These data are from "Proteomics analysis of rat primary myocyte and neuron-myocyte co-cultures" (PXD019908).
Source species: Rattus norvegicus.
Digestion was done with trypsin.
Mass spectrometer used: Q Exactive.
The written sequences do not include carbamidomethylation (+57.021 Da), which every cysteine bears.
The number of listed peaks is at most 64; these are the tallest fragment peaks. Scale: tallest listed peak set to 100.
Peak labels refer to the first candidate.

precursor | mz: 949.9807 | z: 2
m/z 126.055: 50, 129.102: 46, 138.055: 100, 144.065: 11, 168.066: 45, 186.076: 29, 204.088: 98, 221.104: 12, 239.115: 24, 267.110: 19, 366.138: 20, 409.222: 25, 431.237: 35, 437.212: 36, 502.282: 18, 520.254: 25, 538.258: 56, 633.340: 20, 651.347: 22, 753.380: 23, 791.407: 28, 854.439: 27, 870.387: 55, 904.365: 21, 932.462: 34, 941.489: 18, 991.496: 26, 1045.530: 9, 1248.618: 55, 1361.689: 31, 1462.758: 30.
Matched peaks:
| m/z | ion |
|---|---|
| 129.102 | y1-H2O+ |
| 221.104 | internal HT-H2O |
| 239.115 | internal HT |
| 267.110 | internal EH |
| 409.222 | a4+ |
| 431.237 | y3+ |
| 437.212 | b4+ |
| 502.282 | y4+ |
| 520.254 | b5-H2O+ |
| 538.258 | b5+ |
| 633.340 | b6-H2O+ |
| 651.347 | b6+ |
| 753.380 | y6+ |
| 791.407 | b8-H2O+ |
| 854.439 | y7+ |
| 941.489 | precursor-NH3++ |
| 991.496 | y8+ |
| 1045.530 | b10+ |
| 1248.618 | y11+ |
| 1361.689 | y12+ |
| 1462.758 | y13+ |
Likeliest peptide: VAEHTLGTVHTHNAHFK 99%
PTMs: none | Residues the ladder does not order: V1-H4, G7-V9, H12-N13, H15-K17